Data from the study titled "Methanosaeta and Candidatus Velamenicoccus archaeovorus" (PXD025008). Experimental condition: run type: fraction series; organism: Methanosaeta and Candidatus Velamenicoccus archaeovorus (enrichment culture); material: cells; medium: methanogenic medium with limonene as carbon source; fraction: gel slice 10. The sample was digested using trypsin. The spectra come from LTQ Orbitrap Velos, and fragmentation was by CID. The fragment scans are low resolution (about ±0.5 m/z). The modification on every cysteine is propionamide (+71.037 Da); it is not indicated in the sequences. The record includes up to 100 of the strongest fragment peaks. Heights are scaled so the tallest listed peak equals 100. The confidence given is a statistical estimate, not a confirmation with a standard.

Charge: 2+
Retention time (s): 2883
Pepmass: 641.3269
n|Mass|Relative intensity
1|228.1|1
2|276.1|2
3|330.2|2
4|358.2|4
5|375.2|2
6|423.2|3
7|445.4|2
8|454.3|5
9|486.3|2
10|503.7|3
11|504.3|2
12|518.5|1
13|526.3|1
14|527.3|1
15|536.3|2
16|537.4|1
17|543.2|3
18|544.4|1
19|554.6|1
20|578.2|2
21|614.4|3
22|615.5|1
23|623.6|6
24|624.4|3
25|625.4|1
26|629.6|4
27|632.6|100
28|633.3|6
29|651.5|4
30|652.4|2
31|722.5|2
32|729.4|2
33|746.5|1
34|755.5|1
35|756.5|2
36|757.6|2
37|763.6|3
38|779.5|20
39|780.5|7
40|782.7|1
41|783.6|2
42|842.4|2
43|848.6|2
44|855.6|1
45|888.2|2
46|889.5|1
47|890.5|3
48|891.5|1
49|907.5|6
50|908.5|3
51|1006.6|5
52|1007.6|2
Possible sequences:
1. QFVQGADIFEK - near certain, 99%
PTMs: none
Elemental formula: C59H88N14O18
Calculated monoisotopic mass: 1280.6401 Da
Mass error: -0.7 ppm
Bonds covered: 6 of 10
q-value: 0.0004
Neutral mass: 1280.639 Da
Ion assignments: y3 423.2 | y4 536.3 | y5 651.5 | y6 722.5 | y7 779.5 | y8 907.5 | y8^2+ 454.3 | b3 375.2 | y8-NH3 890.5 | b3-NH3 358.2 | b4-NH3 486.3 | b5-NH3 543.2 | b6-NH3 614.4 | precursor-H2O^2+ 632.6 | b5-NH3 iso1 544.4 | b6-NH3 iso1 615.5 | y5 iso1 652.4 | y7 iso1 780.5 | y8-NH3 iso1 891.5 | y8 iso1 908.5